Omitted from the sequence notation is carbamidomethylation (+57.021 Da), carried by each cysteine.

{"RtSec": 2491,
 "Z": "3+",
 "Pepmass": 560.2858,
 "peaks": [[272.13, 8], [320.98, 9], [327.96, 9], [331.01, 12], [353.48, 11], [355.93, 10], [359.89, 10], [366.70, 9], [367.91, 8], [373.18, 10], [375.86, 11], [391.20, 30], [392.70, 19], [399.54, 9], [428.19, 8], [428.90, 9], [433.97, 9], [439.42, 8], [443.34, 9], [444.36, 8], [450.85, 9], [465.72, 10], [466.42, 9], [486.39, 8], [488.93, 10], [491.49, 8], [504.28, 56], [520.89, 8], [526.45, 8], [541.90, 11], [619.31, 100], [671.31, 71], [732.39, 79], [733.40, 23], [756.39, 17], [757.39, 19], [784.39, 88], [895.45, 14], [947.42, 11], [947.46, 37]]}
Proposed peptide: DRDNIGLYLDLESR [99%]
PTMs: none; Elemental formula: C71H115N21O26; Theoretical neutral mass: 1677.8322 Da; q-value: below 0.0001; Source protein: TonB-dependent outer membrane receptor (CCNA_01738, A0A0H3C848); Position in protein: 452-465; Taxon: Caulobacter vibrioides; Residues the ladder does not order: D1-R2, D3-G6, E12-R14
Fragment annotation:
- 619.31: y5
- 784.39: b7
- 732.39: y6
- 671.31: b6
- 504.28: y4
- 947.46: b8
- 391.20: y3
- 392.70: b7(2+)
- 895.45: y7
- 465.72: b8-NH3(2+)
- 373.18: y3-H2O
- 366.70: y6(2+)
- 272.13: b2

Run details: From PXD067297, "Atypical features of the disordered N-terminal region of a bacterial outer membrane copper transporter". The sample derives from Caulobacter vibrioides NA1000. Caulobacter vibrioides strains with mutated or truncated PcoB (outer membrane copper transporter) and PcoA were compared by proteomics of periplasmic/outer membrane fractions. The study asks how the PcoB N-terminal domain affects PcoA and PcoB abundance and stability. Proteins were proteolysed with trypsin. Data were collected on timsTOF Pro.